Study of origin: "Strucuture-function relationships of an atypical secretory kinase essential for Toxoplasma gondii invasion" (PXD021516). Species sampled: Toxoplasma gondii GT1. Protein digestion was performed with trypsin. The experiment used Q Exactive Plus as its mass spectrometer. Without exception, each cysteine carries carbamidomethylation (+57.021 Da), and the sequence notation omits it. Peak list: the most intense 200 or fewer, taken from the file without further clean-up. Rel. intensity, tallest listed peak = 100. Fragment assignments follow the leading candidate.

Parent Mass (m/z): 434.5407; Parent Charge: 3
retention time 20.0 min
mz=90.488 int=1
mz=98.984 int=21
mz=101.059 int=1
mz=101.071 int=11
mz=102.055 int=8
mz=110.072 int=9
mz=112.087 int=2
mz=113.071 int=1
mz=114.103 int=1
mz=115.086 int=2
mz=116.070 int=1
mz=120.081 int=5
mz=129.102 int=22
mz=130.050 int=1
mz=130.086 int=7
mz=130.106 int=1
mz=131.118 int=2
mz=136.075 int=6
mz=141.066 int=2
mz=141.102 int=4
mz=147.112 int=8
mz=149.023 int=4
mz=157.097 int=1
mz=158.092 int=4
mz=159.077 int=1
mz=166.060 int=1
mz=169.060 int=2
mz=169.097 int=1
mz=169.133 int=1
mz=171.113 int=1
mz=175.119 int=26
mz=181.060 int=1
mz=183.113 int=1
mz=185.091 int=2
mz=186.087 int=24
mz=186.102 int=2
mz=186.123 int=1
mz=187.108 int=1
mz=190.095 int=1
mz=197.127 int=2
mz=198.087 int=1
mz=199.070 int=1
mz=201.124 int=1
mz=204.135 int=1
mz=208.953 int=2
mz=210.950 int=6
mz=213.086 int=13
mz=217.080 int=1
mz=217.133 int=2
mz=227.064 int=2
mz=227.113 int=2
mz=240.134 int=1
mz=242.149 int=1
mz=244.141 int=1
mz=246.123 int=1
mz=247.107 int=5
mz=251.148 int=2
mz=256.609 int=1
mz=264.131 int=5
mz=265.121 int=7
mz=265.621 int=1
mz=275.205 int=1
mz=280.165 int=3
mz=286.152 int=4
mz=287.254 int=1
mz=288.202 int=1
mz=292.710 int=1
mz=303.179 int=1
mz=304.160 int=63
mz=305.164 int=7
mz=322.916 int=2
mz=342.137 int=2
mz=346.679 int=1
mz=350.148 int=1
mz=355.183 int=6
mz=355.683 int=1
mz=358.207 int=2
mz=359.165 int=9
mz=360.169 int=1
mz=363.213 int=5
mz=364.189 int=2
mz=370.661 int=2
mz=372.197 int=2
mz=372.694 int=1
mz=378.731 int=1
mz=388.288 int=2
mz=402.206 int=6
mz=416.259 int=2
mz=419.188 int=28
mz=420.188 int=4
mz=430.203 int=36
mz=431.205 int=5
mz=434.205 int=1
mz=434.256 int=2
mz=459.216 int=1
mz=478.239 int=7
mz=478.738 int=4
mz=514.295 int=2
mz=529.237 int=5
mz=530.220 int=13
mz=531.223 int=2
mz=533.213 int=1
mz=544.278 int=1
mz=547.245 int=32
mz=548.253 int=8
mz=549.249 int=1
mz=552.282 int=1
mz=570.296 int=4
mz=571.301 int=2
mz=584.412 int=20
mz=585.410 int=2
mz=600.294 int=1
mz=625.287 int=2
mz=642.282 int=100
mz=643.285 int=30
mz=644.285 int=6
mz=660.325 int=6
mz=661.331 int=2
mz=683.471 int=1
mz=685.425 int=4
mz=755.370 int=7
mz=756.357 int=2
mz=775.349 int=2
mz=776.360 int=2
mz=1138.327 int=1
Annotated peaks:
642.282: b6
304.160: y2
430.203: b4
547.245: y4
643.285: b6 iso1
419.188: y3
175.119: y1
213.086: int PD
530.220: y4-NH3
101.071: Q immonium
359.165: b3
102.055: E immonium
548.253: y4 iso1
305.164: y2 iso1
265.121: y4-H2O²⁺
755.370: b7
402.206: a4
660.325: y5
644.285: b6 iso2
431.205: b4 iso1
529.237: y4-H2O
264.131: b5²⁺
420.188: y3 iso1
141.102: int AP-CO
286.152: y2-H2O
158.092: y1-NH3
531.223: y4-NH3 iso1
227.113: b2-NH3
112.087: R-NH3 immonium
775.349: y6
185.091: int PD-CO
661.331: y5 iso1
342.137: b3-NH3
360.169: b3 iso1
242.149: int IQ
169.097: int AP
244.141: b2
265.621: y4-H2O²⁺ iso1
Candidate peptides:
1. SRDAPDIQDER (prob. 99%)
Elemental formula: C51H84N18O22 | Precursor error: -0.4 ppm | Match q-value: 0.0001 | From protein: Hyaluronan/mRNA-binding protein domain-containing protein (TGGT1_321680, A0A125YT80) | Species: Toxoplasma gondii | Residues the ladder does not order: S1-R2